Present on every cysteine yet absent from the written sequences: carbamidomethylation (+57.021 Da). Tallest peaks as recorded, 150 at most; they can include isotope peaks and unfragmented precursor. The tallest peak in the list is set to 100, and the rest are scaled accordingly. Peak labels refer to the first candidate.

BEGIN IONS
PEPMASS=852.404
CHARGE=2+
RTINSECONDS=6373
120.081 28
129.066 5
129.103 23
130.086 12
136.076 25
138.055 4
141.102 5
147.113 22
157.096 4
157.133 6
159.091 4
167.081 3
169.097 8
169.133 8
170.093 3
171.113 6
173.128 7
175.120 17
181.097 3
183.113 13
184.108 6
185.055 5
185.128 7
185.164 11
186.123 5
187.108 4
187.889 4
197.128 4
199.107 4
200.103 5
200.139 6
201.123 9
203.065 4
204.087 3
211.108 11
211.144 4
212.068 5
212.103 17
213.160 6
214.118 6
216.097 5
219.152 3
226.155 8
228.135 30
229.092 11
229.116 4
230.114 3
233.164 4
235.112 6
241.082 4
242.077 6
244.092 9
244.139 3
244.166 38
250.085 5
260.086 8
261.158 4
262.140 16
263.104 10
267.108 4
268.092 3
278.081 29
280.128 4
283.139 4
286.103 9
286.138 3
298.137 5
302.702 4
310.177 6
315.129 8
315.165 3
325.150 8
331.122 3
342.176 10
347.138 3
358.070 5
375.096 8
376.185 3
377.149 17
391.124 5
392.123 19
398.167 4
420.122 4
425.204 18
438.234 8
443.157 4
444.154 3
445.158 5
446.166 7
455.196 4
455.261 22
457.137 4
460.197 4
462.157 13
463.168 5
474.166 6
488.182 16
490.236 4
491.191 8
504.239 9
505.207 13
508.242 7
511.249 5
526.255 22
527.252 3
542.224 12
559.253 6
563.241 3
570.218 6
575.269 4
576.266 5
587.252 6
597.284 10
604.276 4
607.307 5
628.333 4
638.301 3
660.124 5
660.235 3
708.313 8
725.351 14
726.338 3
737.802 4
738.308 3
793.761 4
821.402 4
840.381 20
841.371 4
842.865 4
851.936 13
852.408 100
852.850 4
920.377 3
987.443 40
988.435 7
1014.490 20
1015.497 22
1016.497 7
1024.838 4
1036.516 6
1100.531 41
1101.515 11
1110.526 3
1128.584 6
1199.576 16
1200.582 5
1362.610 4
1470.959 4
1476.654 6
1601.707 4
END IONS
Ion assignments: 147.113 [y1 +K], 262.140 [y2 +D], 425.204 [y3 +Y], 526.255 [y4 +T], 597.284 [y5 +A], 725.351 [y6 +Q], 840.381 [y7 +D], 987.443 [y8 +F], 1100.531 [y9 +L], 1199.576 [y10 +V], 1362.610 [y11 +M(+31.99)], 1476.654 [y12 +N], 228.135 [b2 +LN], 342.176 [b3 +N], 505.207 [b4 +M(+31.99)], 604.276 [b5 +V], 129.103 [y1-18], 130.086 [y1-17], 508.242 [y4-18], 708.313 [y6-17], 211.108 [b2-17], 325.150 [b3-17], 488.182 [b4-17], 587.252 [b5-17], 200.139 [a2], 315.129 [int DQA], 376.185 [int LFD], 377.149 [int NM(+31.99)V], 392.123 [int NNM(+31.99)], 490.236 [int NM(+31.99)VL], 491.191 [int NNM(+31.99)V], 120.081 [Imm-F], 136.076 [Imm-Y], 1200.582 [y10 13C]
Ranked matches:
* LNNM(+31.99)VLFDQATYDK | 90%
Mods: dioxidation on M4; Monoisotopic mass: 1702.7872 Da; Bonds covered: 12 of 13; Precursor neutral mass: 1702.793 Da; Stretches of unproven order: L1-N2

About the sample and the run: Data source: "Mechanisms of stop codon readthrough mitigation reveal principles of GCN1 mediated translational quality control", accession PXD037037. Species in the dataset: Caenorhabditis elegans and Homo sapiens. enzyme=trypsin. The spectra come from Q Exactive HF, and fragmentation was by HCD.